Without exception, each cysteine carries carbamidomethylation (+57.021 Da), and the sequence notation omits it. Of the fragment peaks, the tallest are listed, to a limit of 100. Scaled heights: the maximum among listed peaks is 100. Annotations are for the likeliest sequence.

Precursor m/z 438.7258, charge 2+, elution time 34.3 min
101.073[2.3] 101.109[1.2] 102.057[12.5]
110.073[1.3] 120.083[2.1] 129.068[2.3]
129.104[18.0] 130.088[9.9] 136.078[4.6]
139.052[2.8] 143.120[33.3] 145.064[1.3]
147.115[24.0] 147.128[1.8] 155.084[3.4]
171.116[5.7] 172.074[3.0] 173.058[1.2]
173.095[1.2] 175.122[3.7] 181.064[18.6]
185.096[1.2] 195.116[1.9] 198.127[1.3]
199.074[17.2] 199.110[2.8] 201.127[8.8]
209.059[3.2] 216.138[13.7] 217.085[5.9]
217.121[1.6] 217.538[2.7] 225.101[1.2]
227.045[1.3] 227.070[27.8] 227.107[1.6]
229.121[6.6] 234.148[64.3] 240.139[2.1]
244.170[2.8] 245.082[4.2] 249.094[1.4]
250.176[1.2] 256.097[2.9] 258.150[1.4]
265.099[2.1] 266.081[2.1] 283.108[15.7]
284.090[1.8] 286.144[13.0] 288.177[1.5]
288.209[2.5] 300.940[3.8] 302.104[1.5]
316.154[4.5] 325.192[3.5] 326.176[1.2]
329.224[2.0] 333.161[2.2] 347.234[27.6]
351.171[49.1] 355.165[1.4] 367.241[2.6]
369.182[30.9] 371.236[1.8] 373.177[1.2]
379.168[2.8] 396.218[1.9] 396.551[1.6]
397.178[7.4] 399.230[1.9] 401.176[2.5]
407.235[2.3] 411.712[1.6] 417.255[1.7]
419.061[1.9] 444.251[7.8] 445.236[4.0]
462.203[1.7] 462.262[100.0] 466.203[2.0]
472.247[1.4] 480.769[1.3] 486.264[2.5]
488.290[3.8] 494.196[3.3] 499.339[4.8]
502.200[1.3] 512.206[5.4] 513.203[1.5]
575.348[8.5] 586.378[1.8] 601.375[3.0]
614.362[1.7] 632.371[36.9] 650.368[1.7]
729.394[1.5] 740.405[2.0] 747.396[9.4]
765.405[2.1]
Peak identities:
462.262 → y4
234.148 → y2
632.371 → y6
143.120 → internal-GI-CO
227.070 → b2-H2O
347.234 → y3
147.115 → y1
129.104 → y1-H2O
216.138 → y2-H2O
286.144 → internal-N[+0.9840]GI
102.057 → a1
130.088 → y1-NH3
747.396 → y7
201.127 → internal-LS
575.348 → y5
444.251 → y4-H2O
397.178 → b4-H2O
229.121 → internal-ID
217.085 → a2
171.116 → internal-GI
512.206 → b5-H2O
316.154 → internal-DLS
245.082 → b2
445.236 → y4-NH3
329.224 → y3-H2O
399.230 → internal-GIDL
284.090 → b3-H2O
614.362 → y6-H2O
217.121 → y2-NH3
729.394 → y7-H2O
302.104 → b3
288.177 → y5^2
145.064 → internal-N[+0.9840]G-CO
173.058 → internal-N[+0.9840]G
101.109 → imm. K
Putative peptide: EN[+0.9840]GIDLSK (0.99)
Mods: deamidation on N2; Chemical formula: C36H61N9O16; Calculated mass: 875.4236 Da; Intensity explained: 64%; Bond coverage: 7 of 7; Taxon: Brochothrix thermosphacta; Measured neutral mass: 875.437 Da

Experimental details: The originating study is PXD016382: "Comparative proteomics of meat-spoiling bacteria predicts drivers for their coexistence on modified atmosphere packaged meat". Recorded for this sample: material: bacterial cells; medium: meat simulation medium; time: exponential growth phase. Protein cleavage by trypsin. Tandem mass spectra were obtained on Q Exactive HF-X by means of HCD fragmentation.